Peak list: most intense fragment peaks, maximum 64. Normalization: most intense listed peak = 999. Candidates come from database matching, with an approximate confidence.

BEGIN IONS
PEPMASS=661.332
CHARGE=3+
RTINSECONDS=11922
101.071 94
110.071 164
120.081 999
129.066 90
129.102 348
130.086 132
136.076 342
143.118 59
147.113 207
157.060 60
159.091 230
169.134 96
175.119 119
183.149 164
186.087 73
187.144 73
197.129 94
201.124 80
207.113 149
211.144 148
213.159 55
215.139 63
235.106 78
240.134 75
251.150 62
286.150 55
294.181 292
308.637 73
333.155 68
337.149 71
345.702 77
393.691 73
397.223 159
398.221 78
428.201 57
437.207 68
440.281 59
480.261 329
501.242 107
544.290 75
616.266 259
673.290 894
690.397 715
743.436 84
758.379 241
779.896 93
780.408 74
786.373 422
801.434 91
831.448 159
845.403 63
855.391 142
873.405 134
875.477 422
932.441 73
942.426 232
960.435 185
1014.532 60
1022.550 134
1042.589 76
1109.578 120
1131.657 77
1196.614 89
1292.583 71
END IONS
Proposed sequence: RESQDGLSSFGQPLWFK
Confidence: 99%
Lower-ranked matches: none
Molecular formula: C90H132N24O27
Bond coverage: 12 of 16
Order taken from the database: R1-E2, S3-Q4, G11-Q12, P13-L14
Fragment matches:
imm. F	120.081
b6+	673.290
y5+	690.397
b7+	786.373
y7+	875.477
y1-H2O+	129.102
y3+	480.261
y2+	294.181
b5+	616.266
a7+	758.379
b9-H2O+	942.426
imm. W	159.091
y1+	147.113
b9+	960.435
PL-CO internal	183.149
PLW internal	397.223
SF-CO internal	207.113
PL internal	211.144
b8-H2O+	855.391
y8+	1022.550
b8+	873.405
y1-NH3+	130.086
y9+	1109.578
b4+	501.242
imm. Q	101.071
y6-NH3+	801.434
y10+	1196.614
LS internal	201.124
SF internal	235.106
y5++	345.702
PLWF internal	544.290
b7++	393.691
a9+	932.441
GQ internal	186.087
b5++	308.637
b6++	337.149
b12+	1292.583
FGQ internal	333.155
b8++	437.207
b8-H2O++	428.201
b2+	286.150

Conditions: This sample is of Homo sapiens origin. The sample: material: ejaculated spermatozoa. The peptides come from proteins digested with trypsin. Fragmentation mode: HCD.